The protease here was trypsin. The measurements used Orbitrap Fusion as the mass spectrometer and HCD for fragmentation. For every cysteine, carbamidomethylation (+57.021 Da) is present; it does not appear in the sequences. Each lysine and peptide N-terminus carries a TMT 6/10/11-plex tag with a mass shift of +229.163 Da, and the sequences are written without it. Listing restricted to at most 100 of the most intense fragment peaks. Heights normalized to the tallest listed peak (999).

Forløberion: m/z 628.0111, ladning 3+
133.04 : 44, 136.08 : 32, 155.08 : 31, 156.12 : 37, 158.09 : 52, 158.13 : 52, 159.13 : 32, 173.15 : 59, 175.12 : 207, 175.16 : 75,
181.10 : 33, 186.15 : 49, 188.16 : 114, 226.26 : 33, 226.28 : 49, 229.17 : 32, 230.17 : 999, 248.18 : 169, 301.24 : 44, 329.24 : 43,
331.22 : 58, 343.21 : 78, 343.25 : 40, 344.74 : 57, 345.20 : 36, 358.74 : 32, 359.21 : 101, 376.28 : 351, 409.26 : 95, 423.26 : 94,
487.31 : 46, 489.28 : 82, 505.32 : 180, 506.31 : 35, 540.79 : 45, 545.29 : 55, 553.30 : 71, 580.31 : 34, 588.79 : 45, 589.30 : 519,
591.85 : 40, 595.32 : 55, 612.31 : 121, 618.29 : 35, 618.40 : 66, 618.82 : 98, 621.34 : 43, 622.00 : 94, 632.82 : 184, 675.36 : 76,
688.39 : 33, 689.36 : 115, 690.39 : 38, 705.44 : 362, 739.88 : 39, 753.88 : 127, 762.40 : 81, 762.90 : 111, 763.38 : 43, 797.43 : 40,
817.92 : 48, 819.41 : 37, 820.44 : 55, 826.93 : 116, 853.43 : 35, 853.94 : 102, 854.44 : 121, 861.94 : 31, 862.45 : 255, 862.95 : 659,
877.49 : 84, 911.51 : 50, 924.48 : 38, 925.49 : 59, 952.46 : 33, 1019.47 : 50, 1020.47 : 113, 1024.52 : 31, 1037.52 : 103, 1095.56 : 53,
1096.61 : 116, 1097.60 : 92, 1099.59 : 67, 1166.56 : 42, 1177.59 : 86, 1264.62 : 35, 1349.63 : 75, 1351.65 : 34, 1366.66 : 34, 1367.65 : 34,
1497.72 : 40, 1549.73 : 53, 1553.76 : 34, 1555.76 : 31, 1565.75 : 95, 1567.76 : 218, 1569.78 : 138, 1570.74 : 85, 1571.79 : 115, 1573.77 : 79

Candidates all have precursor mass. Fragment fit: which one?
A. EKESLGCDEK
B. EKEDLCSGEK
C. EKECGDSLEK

C, that is, EKECGDSLEK.

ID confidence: 0.99
What each peak is: 376.28 y1+ +K, 505.32 y2+ +E, 618.40 y3+ +L, 705.44 y4+ +S, 877.49 y6+ +GD, 1037.52 y7+ +C, 1166.56 y8+ +E, 762.40 y9++ +K, 359.21 b1+ +E, 358.74 b2++ +K, 423.26 b3++ +E, 1177.59 b6+ +CGD, 589.30 b6++, 1264.62 b7+ +S, 632.82 b7++, 689.36 b8++ +L, 753.88 b9++ +E, 487.31 y2-H2O+, 331.22 a1+, 622.00 precursor-H2O+++, 133.04 imm C(cam), 230.17 tag ion